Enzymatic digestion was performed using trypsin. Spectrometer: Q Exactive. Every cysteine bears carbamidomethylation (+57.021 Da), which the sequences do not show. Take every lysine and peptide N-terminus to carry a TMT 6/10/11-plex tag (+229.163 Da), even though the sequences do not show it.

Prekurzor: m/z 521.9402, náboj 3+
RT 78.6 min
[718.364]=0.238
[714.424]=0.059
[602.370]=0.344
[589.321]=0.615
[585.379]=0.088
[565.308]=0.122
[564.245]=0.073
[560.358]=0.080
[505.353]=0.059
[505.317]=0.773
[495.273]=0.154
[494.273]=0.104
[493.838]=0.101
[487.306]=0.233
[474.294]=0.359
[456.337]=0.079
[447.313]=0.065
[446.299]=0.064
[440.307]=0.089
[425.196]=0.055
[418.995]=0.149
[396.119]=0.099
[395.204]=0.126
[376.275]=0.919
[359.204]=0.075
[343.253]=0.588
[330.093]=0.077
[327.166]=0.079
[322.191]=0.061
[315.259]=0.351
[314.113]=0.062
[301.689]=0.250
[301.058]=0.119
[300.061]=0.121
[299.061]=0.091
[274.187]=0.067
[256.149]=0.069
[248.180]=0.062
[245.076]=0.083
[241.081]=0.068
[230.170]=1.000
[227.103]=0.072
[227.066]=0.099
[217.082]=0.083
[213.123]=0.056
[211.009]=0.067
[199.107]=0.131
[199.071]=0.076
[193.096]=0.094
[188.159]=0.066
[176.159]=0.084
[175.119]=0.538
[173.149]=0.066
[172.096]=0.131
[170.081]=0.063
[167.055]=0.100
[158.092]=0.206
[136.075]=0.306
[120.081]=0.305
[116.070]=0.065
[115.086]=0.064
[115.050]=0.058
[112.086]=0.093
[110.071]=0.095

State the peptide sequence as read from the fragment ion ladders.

With m/z 521.9402 and charge 3+, the precursor has a neutral mass of 1562.799 Da.

y ions, from the C-terminus, starting at water plus a proton (19.018):
y1 376.275: +357.257 = K(+229.16)
y2 505.317: +129.042 = E
y3 602.370: +97.053 = P
Subtract the last y ion from the whole peptide (MH+): 961.44 = a stretch that the mass alone does not identify

b fragments, read from the N-terminus, starting with one proton (1.007):
b1 343.253: +342.246 = L/I with the terminal +229.16
b2 474.294: +131.041 = M
b3 589.321: +115.027 = maybe D
b4 718.364: +129.043 = E

b 718.364 plus y 602.370 differs from the neutral mass plus two protons by 244.08 = possibly D + E, or M(+15.99) + P (order not shown)

These steps get as far as LM(115.027 Da)E(244.08 Da)PEK, leaving the gaps open. Read L as L or I.

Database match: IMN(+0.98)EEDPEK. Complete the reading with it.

The gap of 115.027 is N(+0.98), calculated 115.027.
The gap of 244.08 is ED, calculated 244.070.
Peptide mass: 1562.790 Da (calculated).

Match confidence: 99%
Assigned peaks: internal PE-CO 199.107, internal N(+0.98)E-CO 217.082, internal N(+0.98)E-H2O 227.066, internal PE 227.103, whole tag 230.170, internal N(+0.98)E 245.076, y3++ 301.689, a1 315.259, b1 343.253, y4++ 359.204, y1 376.275, a2 446.299, b2 474.294, y2-H2O 487.306, y2 505.317, b3 589.321, y3 602.370, b4 718.364